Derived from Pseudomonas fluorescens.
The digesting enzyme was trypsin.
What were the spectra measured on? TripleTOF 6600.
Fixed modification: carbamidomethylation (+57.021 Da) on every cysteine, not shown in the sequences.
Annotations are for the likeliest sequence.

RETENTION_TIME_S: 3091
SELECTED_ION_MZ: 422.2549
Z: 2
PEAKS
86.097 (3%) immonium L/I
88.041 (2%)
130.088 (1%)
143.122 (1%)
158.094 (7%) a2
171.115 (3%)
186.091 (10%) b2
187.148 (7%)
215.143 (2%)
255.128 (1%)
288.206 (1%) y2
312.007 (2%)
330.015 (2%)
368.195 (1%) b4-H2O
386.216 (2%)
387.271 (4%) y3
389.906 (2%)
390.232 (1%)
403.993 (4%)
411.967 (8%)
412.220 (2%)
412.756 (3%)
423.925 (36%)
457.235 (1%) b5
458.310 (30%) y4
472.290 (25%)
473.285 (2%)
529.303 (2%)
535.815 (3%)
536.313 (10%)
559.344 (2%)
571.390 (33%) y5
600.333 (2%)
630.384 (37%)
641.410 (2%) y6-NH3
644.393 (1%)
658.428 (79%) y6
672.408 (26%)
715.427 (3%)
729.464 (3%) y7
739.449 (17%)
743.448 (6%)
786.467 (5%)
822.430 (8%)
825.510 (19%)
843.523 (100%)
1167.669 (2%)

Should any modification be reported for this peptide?
No reportable modification.

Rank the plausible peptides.
NASLAVLR [99%]

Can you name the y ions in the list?
y2, y3, y4, y5, y6 and y7.